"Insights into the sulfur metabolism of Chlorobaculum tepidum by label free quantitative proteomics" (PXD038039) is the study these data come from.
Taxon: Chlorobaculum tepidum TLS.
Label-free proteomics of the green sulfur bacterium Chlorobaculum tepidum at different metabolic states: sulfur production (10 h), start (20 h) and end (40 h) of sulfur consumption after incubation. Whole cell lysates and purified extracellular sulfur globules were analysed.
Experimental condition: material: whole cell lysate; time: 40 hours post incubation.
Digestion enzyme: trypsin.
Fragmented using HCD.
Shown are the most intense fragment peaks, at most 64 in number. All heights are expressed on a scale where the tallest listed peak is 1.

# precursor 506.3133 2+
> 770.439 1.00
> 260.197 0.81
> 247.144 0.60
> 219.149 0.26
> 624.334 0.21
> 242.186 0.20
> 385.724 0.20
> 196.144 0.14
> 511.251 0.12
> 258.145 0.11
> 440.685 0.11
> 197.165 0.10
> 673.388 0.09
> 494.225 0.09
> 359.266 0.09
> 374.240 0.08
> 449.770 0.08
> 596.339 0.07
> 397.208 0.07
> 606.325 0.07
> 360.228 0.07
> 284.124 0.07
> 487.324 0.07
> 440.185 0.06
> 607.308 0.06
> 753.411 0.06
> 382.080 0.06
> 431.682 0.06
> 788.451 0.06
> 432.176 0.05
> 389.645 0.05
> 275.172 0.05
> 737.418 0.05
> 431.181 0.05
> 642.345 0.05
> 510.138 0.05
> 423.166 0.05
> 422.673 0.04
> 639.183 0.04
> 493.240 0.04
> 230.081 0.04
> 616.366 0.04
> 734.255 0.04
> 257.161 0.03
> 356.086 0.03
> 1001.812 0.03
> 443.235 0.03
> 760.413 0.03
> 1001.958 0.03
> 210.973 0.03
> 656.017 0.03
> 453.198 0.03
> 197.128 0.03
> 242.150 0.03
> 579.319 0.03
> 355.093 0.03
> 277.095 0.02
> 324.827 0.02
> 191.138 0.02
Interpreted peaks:
260.197: y2
374.240: y3
487.324: y4
616.366: y5
673.388: y6
770.439: y7
385.724: y7++
449.770: y8++
242.186: b2
753.411: y7-NH3
284.124: PGE internal
397.208: PGEL internal
511.251: PGELN internal
624.334: PGELNL internal
First choice: IKPGELNLK
Confidence: 99%
Modifications: none | Elemental formula: C46H82N12O13 | Calculated mass: 1010.6124 Da | Precursor error: -0.4 ppm | Cleavages seen: 7 of 8 | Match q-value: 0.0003 | Protein match: Small ribosomal subunit protein uS5 (rpsE, Q8KAI8) | Protein positions: 9-17 | Organism: Chlorobaculum tepidum | Measured neutral mass: 1010.612 Da | Termini: one end was not made by the enzyme